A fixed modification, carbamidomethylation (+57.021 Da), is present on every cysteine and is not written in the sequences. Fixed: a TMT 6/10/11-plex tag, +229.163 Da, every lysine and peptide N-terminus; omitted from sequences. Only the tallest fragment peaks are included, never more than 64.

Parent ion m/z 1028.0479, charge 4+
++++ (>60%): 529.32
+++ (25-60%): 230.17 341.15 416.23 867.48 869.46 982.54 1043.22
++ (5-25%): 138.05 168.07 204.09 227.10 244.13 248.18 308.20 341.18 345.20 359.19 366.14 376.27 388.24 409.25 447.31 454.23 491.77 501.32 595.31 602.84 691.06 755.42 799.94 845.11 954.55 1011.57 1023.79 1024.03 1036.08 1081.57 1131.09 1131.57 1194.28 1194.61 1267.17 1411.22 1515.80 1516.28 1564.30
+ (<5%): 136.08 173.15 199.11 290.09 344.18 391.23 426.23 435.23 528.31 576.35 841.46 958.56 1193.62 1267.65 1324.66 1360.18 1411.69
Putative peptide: DAIPENLPPLTADFAEDKDVCKN[Deamidated]YQEAK 0.98
Modifications: deamidation on N23
Molecular formula: C171[13C]16H294N38[15N]4O58S
Calculated mass: 4108.1486 Da
Precursor error: +3.4 ppm
Explained intensity: 77%
Cleavages seen: 18 of 27
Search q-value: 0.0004
From protein: Albumin (ALB, P02769)
Location: 319-346
Peak labels:
ion	m/z
immonium Y	136.08
int. PE-28	199.11
int. PE	227.10
whole tag	230.17
int. LPP	308.20
int. PEN	341.15
b1	345.20
y1	376.27
a2	388.24
int. PPLT	409.25
b2	416.23
y2	447.31
int. IPEN	454.23
a3	501.32
b3	529.32
y3	576.35
int. PPLTAD	595.31
y11(3+)	691.06
b5	755.42
y9(2+)	799.94
a6	841.46
y15(3+)	845.11
y5	867.48
b6	869.46
a7	954.55
b7	982.54
precursor-17(4+)	1023.79
precursor-17(4+)+i	1024.03
y11(2+)	1036.08
b22(3+)	1043.22
b23(3+)	1081.57
y14(2+)	1193.62
y25(3+)	1194.28
y25(3+)+i	1194.61
y15(2+)	1267.17
y16(2+)	1324.66
y17(2+)	1360.18
y20(2+)	1515.80
y21(2+)	1564.30

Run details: organism=Bos taurus. Serum proteins (35 µg) reduced with DTT, alkylated with iodoacetamide, acetone-precipitated, trypsin-digested, TMT sixplex labelled with pooled internal standard; nanoLC on C18 50 cm column, 120 min gradient, Q Exactive DDA. Experimental condition: material: serum; time: 12-24 h after calving; mixed groups: retained placenta and physiologic puerperium samples plus pooled internal standard. Protease: trypsin. These spectra were measured on Q Exactive.